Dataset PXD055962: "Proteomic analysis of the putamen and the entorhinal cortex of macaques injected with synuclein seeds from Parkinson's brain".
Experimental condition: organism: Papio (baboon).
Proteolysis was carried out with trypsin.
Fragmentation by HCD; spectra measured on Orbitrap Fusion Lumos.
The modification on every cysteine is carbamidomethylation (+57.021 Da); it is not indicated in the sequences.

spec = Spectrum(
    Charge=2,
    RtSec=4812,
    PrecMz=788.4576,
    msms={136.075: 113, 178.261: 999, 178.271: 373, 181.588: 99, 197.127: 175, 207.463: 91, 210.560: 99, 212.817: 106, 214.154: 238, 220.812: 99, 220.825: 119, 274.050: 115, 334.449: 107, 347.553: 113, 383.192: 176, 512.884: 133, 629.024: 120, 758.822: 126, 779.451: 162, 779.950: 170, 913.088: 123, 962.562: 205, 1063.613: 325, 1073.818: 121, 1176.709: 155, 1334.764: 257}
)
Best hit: QIASLTGLVQSALFK
Estimated confidence: 90%
Molecular formula: C72H122N18O21
Theoretical neutral mass: 1574.9032 Da
Error: -1.6 ppm
Intensity explained: 34%
Measured neutral mass: 1574.901 Da
Ion assignments:
* 214.154 = a2
* 383.192 = b4-NH3
* 779.451 = precursor-H2O²⁺
* 779.950 = precursor-NH3²⁺
* 962.562 = y9
* 1063.613 = y10
* 1176.709 = y11
* 1334.764 = y13